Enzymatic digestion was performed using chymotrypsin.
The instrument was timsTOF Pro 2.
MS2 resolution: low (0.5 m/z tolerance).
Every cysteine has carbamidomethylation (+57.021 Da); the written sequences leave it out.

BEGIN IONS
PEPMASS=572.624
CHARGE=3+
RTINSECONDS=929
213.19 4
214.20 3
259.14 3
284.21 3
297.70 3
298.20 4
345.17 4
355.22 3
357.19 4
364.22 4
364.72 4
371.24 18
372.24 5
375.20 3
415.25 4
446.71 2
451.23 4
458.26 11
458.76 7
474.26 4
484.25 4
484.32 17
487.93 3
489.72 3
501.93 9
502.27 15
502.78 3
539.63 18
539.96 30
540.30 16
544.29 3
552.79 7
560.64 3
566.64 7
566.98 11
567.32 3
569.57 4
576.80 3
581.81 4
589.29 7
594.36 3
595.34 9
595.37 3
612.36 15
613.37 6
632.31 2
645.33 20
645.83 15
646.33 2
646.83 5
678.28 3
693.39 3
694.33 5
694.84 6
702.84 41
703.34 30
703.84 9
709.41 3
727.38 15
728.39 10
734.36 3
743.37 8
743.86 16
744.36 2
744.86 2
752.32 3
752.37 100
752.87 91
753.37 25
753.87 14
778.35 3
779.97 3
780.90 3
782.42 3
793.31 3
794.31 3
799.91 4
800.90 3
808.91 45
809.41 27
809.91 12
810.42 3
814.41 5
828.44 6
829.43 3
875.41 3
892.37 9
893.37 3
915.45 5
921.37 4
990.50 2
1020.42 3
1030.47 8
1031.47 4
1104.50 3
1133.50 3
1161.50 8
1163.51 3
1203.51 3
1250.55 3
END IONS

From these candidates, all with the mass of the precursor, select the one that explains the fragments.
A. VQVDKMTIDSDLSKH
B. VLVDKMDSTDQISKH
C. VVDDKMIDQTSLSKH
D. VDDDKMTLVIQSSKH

VLVDKMDSTDQISKH, choice B.

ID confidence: 99%
Assignments:
  213.19 b2
  371.24 y3
  372.24 y3 13C
  458.26 y8^2+
  484.32 y4
  502.27 y13^3+
  539.96 y14^3+
  566.98 prec-H2O^3+
  594.36 y5-H2O
  595.34 y5-NH3
  612.36 y5
  613.37 y5 13C
  645.33 y11^2+
  702.84 y12^2+
  709.41 y6-H2O
  727.38 y6
  743.37 y13-H2O^2+
  752.37 y13^2+
  808.91 y14^2+
  828.44 y7
  829.43 y7 13C
  915.45 y8
  1030.47 y9
  1031.47 y9 13C
  1104.50 b10
  1161.50 y10